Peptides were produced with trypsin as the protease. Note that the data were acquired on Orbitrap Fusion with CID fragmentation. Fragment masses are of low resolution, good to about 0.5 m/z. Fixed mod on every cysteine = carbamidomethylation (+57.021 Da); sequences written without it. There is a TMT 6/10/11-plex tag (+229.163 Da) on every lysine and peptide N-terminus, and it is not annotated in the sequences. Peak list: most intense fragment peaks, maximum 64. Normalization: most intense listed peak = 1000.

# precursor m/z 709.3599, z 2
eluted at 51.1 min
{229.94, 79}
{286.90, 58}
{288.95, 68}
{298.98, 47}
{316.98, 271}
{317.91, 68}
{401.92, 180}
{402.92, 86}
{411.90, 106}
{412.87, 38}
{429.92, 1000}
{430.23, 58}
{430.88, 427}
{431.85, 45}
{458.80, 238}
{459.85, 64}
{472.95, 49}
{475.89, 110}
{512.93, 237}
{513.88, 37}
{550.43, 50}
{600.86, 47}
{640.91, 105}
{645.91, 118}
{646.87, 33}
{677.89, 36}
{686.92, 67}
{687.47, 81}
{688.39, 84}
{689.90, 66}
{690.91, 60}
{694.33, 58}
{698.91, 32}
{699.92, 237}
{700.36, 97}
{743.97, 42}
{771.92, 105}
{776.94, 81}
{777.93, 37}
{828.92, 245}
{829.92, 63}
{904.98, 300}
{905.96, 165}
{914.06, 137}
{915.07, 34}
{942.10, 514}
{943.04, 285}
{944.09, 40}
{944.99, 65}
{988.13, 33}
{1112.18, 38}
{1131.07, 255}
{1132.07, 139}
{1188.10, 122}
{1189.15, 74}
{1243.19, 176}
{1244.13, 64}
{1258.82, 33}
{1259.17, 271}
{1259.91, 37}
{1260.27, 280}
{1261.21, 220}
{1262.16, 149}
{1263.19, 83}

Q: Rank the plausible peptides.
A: GPEGAMGLPGM[Oxidation]R
Assignment confidence: highly likely, 85%
Alternatives: GPEGAMGLP[Oxidation]GMR [less likely, 10%]

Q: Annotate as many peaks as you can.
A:
b1: 286.90
y4-NH3: 458.80
y4-NH3 M+1: 459.85
y4: 475.89
b3: 512.93
b3 M+1: 513.88
b5: 640.91
y6: 645.91
y6 M+1: 646.87
prec-H2O++: 699.92
a6: 743.97
b6: 771.92
y7: 776.94
y7 M+1: 777.93
b7: 828.92
b7 M+1: 829.92
y9: 904.98
y9 M+1: 905.96
b8: 942.10
b8 M+1: 943.04
y11: 1131.07
y11 M+1: 1132.07
b11: 1243.19
b11 M+1: 1244.13